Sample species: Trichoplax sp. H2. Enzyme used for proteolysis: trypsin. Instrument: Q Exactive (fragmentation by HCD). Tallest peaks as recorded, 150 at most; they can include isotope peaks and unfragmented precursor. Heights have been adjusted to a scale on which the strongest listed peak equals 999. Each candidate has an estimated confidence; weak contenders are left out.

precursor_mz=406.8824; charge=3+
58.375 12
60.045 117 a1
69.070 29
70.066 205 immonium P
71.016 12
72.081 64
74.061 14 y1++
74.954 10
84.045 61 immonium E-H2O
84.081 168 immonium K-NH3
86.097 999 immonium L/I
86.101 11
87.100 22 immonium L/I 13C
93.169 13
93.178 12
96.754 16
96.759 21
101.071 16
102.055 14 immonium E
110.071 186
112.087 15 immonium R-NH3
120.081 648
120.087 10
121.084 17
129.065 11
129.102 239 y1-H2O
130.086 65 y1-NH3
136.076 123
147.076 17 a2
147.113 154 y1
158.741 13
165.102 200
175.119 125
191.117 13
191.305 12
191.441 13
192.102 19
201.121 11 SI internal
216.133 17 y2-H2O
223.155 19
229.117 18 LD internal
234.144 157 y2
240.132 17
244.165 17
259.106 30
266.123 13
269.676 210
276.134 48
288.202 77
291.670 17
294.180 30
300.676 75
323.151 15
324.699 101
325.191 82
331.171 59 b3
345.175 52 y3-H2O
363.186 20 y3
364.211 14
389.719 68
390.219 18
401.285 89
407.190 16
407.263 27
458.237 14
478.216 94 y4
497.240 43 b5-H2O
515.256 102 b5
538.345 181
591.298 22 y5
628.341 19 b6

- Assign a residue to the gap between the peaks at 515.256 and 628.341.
  Observed 113.085, residue mass 113.084, matched to leucine or isoleucine (L/I).

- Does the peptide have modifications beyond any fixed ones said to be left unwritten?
  None.

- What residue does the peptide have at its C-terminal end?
  K = lysine.

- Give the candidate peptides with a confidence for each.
  SSRPSILDESK
P(correct): 99%
Competing matches: none found

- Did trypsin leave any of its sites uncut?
  No missed sites.

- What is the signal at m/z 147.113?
  The m/z 147.113 peak is y1, meaning the last residue (K), charge 1+.

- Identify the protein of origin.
  Uncharacterized protein (TRIADDRAFT_58711, B3S3G3, Trichoplax adhaerens), residues 131 to 141.

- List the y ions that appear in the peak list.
  y1, y2, y3, y4 and y5.